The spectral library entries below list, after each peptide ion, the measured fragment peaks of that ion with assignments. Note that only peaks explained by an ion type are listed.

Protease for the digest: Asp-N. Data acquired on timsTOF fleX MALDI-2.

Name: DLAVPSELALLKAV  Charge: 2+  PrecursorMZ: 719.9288
201.124 Th, 50 (a2) / 217.082 Th, 4 (internal SE) / 229.120 Th, 94 (b2) / 296.126 Th, 34 (internal PSE-H2O) / 298.213 Th, 5 (internal LAL) /
300.157 Th, 58 (b3) / 300.194 Th, 3 (y3-NH3) / 314.136 Th, 42 (internal PSE) / 314.172 Th, 2 (internal ELA) / 317.220 Th, 9 (y3) /
330.166 Th, 19 (internal SEL) / 381.212 Th, 3 (b4-H2O) / 399.224 Th, 18 (b4) / 426.310 Th, 2 (internal ALLK) / 427.219 Th, 43 (internal PSEL) /
430.301 Th, 5 (y4) / 496.281 Th, 3 (b5) / 498.259 Th, 49 (internal PSELA) / 512.312 Th, 3 (y10-NH3(2+)) / 520.823 Th, 9 (y10(2+)) /
543.389 Th, 3 (y5) / 611.340 Th, 40 (internal PSELAL) / 614.425 Th, 7 (y6) / 727.495 Th, 4 (y7) / 856.543 Th, 3 (y8) /
943.579 Th, 9 (y9) / 1022.623 Th, 10 (y10-H2O) / 1040.632 Th, 100 (y10) / 1139.700 Th, 12 (y11) / 1210.732 Th, 5 (y12)
Chance of being right: 99%

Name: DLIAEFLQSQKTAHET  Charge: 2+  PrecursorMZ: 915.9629
342.205 Th, 100 (b3) / 429.244 Th, 32 (internal QKTA) / 542.279 Th, 30 (b5) / 571.797 Th, 33 (y10(2+)) / 686.344 Th, 76 (y6) /
689.341 Th, 42 (b6) / 736.362 Th, 44 (y13-H2O(2+)) / 791.911 Th, 29 (b14(2+)) / 802.431 Th, 31 (b7) / 884.406 Th, 27 (y8-NH3) /
901.434 Th, 43 (y8) / 906.958 Th, 42 (precursor-H2O(2+)) / 1029.498 Th, 35 (y9) / 1289.642 Th, 41 (y11) / 1445.758 Th, 30 (b13) /
1472.708 Th, 25 (y13-NH3)
Chance of being right: 99%